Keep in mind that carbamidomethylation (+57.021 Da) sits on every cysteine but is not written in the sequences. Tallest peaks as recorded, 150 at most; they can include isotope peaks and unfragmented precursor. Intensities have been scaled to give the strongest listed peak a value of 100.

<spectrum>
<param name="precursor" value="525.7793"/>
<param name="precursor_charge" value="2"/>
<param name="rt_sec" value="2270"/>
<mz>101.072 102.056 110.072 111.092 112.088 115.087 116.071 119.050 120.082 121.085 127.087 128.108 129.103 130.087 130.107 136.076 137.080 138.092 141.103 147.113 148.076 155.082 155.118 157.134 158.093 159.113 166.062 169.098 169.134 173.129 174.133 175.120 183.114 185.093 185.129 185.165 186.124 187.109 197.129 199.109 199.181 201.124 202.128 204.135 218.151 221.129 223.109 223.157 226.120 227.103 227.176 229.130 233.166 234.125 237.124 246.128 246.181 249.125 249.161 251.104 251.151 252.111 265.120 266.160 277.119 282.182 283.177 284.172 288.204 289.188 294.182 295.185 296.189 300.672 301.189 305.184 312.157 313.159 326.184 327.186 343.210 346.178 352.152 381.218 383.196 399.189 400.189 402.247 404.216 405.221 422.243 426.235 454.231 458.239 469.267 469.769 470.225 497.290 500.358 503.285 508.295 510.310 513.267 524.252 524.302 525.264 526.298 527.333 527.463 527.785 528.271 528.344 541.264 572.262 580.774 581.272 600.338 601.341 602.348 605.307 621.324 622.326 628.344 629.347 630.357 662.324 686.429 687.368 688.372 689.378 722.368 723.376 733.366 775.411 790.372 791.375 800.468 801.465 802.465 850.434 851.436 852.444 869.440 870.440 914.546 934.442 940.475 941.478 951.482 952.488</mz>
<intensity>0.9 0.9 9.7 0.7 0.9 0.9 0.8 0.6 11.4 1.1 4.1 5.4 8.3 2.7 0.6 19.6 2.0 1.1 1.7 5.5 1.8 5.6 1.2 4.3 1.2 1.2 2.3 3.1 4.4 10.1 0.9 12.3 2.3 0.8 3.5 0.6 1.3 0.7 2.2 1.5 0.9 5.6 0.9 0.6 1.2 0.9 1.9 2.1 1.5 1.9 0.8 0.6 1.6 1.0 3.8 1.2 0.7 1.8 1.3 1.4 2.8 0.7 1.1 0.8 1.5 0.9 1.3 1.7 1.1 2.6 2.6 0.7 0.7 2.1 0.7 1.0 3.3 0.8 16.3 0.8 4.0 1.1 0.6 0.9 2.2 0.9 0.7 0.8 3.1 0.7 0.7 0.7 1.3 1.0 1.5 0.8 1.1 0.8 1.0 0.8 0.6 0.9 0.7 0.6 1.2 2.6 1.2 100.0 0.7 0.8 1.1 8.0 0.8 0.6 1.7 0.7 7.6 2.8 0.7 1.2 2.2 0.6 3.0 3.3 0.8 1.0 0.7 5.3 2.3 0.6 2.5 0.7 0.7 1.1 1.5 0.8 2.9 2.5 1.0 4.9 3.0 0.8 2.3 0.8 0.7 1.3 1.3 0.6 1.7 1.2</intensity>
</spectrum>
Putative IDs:
* VTYSPVDAAK - 0.99
Mods: none
Precursor error: +4.5 ppm
What each peak is:
  129.103 y1-18
  130.087 y1-17
  130.107 y1-18+i
  136.076 Y immonium
  137.080 Y immonium+i
  147.113 y1
  173.129 a2
  174.133 a2+i
  183.114 b2-18
  201.124 b2
  202.128 b2+i
  218.151 y2
  289.188 y3
  300.672 y6^2
  312.157 int PVD
  313.159 int PVD+i
  346.178 b3-18
  352.152 int TYS
  383.196 int PVDA
  399.189 int SPVD
  404.216 y4
  405.221 y4+i
  454.231 int PVDAA
  503.285 y5
  600.338 y6
  601.341 y6+i
  602.348 y6+2i
  687.368 y7
  688.372 y7+i
  689.378 y7+2i
  850.434 y8
  851.436 y8+i
  852.444 y8+2i
  951.482 y9
  952.488 y9+i

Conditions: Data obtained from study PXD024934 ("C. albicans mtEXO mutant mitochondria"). Biological source: Candida albicans. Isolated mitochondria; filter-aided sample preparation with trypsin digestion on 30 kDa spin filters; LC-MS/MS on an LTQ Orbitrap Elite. Conditions of this sample: material: isolated mitochondria; extract: FASP trypsin digest. The protease used was trypsin. Instrument = LTQ Orbitrap Elite; fragmentation = HCD.